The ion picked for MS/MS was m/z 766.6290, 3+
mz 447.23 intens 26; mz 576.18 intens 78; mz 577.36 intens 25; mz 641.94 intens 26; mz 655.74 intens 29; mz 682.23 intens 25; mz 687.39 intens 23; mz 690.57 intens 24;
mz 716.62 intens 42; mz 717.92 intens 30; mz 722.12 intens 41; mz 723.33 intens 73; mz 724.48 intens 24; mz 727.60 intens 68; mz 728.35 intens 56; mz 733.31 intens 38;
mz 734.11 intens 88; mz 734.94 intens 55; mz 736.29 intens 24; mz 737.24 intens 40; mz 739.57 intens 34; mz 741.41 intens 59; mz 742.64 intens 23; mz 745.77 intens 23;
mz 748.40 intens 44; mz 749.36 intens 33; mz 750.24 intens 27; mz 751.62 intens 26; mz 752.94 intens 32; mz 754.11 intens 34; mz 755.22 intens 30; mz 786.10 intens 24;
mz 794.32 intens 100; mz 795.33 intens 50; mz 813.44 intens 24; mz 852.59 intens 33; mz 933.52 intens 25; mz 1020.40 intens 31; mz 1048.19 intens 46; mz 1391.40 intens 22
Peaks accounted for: 447.23 y(4), 576.18 y(5) or y(10)(2+), 641.94 y(11)(2+), 687.39 b(12)-18(2+), 723.33 y(6), 724.48 y(6) M+1, 734.11 prec-98(3+), 739.57 b(14)-98(2+), 752.94 b(13)(2+), 794.32 y(7), 795.33 y(7) M+1, 852.59 y(15)(2+) or b(15)-18(2+), 1048.19 b(18)(2+), 1391.40 b(12)
Best match: S(ph)PESLSS(ph)PAMEDLAM(ox)EWGGK
Confidence: 0.40
Other possibilities: SPES(ph)LSS(ph)PAMEDLAM(ox)EWGGK 0.15; S(ph)PESLS(ph)SPAMEDLAM(ox)EWGGK 0.10; SPESLS(ph)S(ph)PAMEDLAM(ox)EWGGK 0.10
Too few site-determining ions to place the modification firmly.
Observed mass: 2296.865 Da

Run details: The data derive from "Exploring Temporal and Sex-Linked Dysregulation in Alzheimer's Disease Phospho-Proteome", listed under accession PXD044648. Source species: Mus musculus. Global hippocampal phosphoproteome profiling of the 5XFAD familial Alzheimer's disease mouse model versus wild-type mice across three ages (three, six and nine months) with equal numbers of males and females. These runs belong to the nine-month time point. Sample conditions: material: hippocampus; time: 9 months of age; extract: TiO2-enriched phosphopeptides. Peptides were produced with trypsin as the protease. Instrument: LTQ Orbitrap Elite; fragmentation: CID. The fragment scans are low resolution (about ±0.5 m/z).